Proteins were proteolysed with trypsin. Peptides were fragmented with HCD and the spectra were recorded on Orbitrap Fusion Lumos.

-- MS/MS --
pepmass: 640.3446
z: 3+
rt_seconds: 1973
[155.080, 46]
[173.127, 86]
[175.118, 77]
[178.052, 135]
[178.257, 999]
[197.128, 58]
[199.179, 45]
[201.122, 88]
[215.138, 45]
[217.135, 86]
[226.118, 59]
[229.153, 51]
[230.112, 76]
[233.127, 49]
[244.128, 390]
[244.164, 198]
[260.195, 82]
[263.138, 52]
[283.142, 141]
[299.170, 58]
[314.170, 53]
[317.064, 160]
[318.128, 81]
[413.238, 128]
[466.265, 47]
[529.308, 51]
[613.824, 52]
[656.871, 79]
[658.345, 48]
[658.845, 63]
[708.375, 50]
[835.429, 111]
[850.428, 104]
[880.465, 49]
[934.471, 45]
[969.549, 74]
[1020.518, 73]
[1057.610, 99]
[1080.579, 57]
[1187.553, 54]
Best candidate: MIYAQPGTPGAVVSFKPR (weak)
Explained peaks: y1 175.118; y10 1057.610; y10^2 529.308; y13^2 656.871; a2 217.135